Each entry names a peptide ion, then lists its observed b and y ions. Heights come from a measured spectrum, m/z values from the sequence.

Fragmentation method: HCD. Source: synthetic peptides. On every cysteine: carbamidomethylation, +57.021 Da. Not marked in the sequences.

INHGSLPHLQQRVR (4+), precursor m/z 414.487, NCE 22
175.119=0.020 <y1>, 228.134=0.093 <b2>, 312.854=0.011 <y7+++>, 343.706=0.022 <y5++>, 345.205=0.245 <y8+++>
360.195=0.018 <b7++>, 365.193=0.067 <b3>, 382.900=0.006 <y9+++>, 400.248=0.149 <y6++>, 411.911=0.007 <y10+++>
428.725=0.030 <b8++>, 430.918=0.233 <y11+++>, 468.778=0.161 <y7++>, 476.604=1.000 <y12+++>, 514.618=0.381 <y13+++>
517.304=0.335 <y8++>, 573.846=0.018 <y9++>, 617.362=0.013 <y10++>, 622.331=0.060 <b6>, 645.873=0.111 <y11++>

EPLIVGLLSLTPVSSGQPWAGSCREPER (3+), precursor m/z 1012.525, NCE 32
175.119=0.225 <y1>, 227.103=0.067 <b2>, 340.187=0.225 <b3>, 401.214=0.175 <y3>, 453.271=0.225 <b4>
530.257=0.030 <y4>, 531.243=0.019 <y9++>, 552.339=0.093 <b5>, 609.361=0.109 <b6>, 672.809=0.064 <y11++>
722.445=0.081 <b7>, 765.349=0.050 <y13++>, 808.865=0.038 <y14++>, 835.529=0.045 <b8>, 852.381=0.051 <y15++>
950.442=0.535 <y17++>, 1000.966=0.347 <y18++>, 1057.508=0.202 <y19++>, 1101.024=0.622 <y20++>, 1157.566=0.437 <y21++>
1214.108=0.162 <y22++>, 1242.619=1.000 <y23++>, 1292.153=0.699 <y24++>, 1348.695=0.149 <y25++>, 1405.237=0.053 <y26++>

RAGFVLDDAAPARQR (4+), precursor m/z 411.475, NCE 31
175.119=0.091 <y1>, 209.794=0.002 <y5+++>, 228.146=0.004 <b2>, 265.662=0.003 <y4++>, 266.156=0.004 <b5++>
285.167=0.065 <b3>, 303.178=0.016 <y2>, 314.188=0.126 <y5++>, 349.706=0.103 <y6++>, 385.225=0.635 <y7++>
432.235=0.577 <b4>, 442.738=0.536 <y8++>, 500.252=1.000 <y9++>, 530.316=0.011 <y4>, 531.304=0.634 <b5>
556.794=0.377 <y10++>, 557.288=0.201 <b11++>, 606.328=0.013 <y11++>, 627.369=0.054 <y5>, 644.388=0.034 <b6>
698.406=0.004 <y6>, 759.415=0.007 <b7>, 769.443=0.003 <y7>, 874.442=0.004 <b8>

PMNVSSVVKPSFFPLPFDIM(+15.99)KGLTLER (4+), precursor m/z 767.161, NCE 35
175.119=0.371 <y1>, 229.101=0.381 <b2>, 304.162=0.080 <y2>, 343.143=0.796 <b3>, 408.751=0.076 <y7++>
417.246=0.070 <y3>, 442.212=0.324 <b4>, 482.268=0.132 <y8++>, 518.293=0.111 <y4>, 529.244=0.151 <b5>
538.810=0.130 <y9++>, 596.324=0.108 <y10++>, 631.377=0.065 <y5>, 637.334=0.051 <b12++>, 688.399=0.553 <y6>
710.868=0.065 <b13++>, 715.344=0.148 <b7>, 718.384=1.000 <y12++>, 751.410=0.229 <y19+++>, 759.395=0.100 <b14++>
774.926=0.057 <y13++>, 814.413=0.118 <b8>, 816.494=0.247 <y7>, 823.453=0.543 <y14++>, 875.477=0.060 <y23+++>
896.987=0.176 <y15++>, 908.500=0.102 <y24+++>, 946.514=0.086 <y25+++>, 963.529=0.133 <y8>, 970.521=0.093 <y16++>
1062.564=0.287 <y18++>, 1076.613=0.091 <y9>, 1191.640=0.067 <y10>, 1435.761=0.230 <y12>, 1645.898=0.077 <y14>

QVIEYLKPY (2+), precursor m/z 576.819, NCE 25
182.081=0.028 <y1>, 228.134=0.339 <b2>, 279.134=1.000 <y2>, 341.218=0.084 <b3>, 406.713=0.013 <y6++>
407.229=0.331 <y3>, 463.255=0.115 <y7++>, 470.261=0.061 <b4>, 486.282=0.034 <b8++>, 520.313=0.177 <y4>
633.324=0.081 <b5>, 683.376=0.414 <y5>, 746.408=0.081 <b6>, 812.419=0.448 <y6>, 874.503=0.025 <b7>
925.503=0.535 <y7>, 1024.571=0.038 <y8>

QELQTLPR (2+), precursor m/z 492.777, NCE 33
175.119=0.786 <y1>, 258.108=0.288 <b2>, 272.172=0.976 <y2>, 307.685=0.049 <y5++>, 364.227=0.068 <y6++>
371.193=0.171 <b3>, 385.256=0.345 <y3>, 486.303=1.000 <y4>, 614.362=0.754 <y5>, 727.446=0.667 <y6>
856.489=0.109 <y7>

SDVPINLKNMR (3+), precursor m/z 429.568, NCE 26
175.119=0.022 <y1>, 203.066=0.137 <b2>, 302.135=0.028 <b3>, 388.216=0.054 <y6++>, 420.202=0.025 <y3>
444.758=0.070 <y7++>, 493.284=1.000 <y8++>, 542.818=0.265 <y9++>, 548.297=0.054 <y4>, 600.332=0.039 <y10++>
661.381=0.031 <y5>, 775.424=0.130 <y6>, 888.508=0.028 <y7>, 985.561=0.014 <y8>

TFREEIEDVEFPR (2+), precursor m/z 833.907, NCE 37
175.119=0.258 <y1>, 249.123=0.142 <b2>, 272.172=0.324 <y2>, 405.224=0.123 <b3>, 419.240=0.491 <y3>
510.735=0.141 <b8++>, 647.351=0.833 <y5>, 663.310=0.140 <b5>, 709.849=0.043 <y11++>, 762.378=0.216 <y6>
783.383=0.062 <y12++>, 891.421=0.230 <y7>, 905.436=0.130 <b7>, 1004.505=0.272 <y8>, 1020.463=1.000 <b8>
1133.547=0.171 <y9>, 1248.574=0.463 <b10>, 1262.590=0.271 <y10>, 1395.643=0.072 <b11>

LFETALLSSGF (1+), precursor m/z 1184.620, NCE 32
166.086=0.056 <y1>, 223.108=0.097 <y2>, 261.160=0.304 <b2>, 310.140=0.095 <y3>, 390.202=0.300 <b3>
491.250=0.166 <b4>, 562.287=1.000 <b5>, 623.340=0.111 <y6>, 675.371=0.664 <b6>, 694.377=0.015 <y7>
788.455=0.116 <b7>, 795.425=0.018 <y8>, 875.487=0.038 <b8>

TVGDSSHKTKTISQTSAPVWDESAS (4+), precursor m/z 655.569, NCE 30
106.050=0.333 <y1>, 177.087=0.324 <y2>, 201.123=0.612 <b2>, 258.145=0.015 <b3>, 264.119=0.088 <y3>
373.172=0.031 <b4>, 393.162=0.025 <y4>, 490.923=0.018 <b14+++>, 508.189=0.024 <y5>, 521.270=0.017 <b10++>
524.606=0.043 <b15+++>, 553.616=0.043 <b16+++>, 571.794=0.019 <b11++>, 577.295=0.144 <b17+++>, 609.646=0.184 <b18+++>
628.336=0.024 <b12++>, 642.669=0.064 <b19+++>, 671.852=0.022 <b13++>, 684.295=0.038 <b7>, 694.268=0.030 <y6>
704.695=0.051 <b20+++>, 735.881=0.102 <b14++>, 743.038=0.064 <b21+++>, 786.405=0.123 <b15++>, 829.921=0.156 <b16++>
865.439=1.000 <b17++>, 890.389=0.062 <y8>, 913.966=0.076 <b18++>, 963.500=0.826 <b19++>, 1056.540=0.093 <b20++>
1114.053=0.097 <b21++>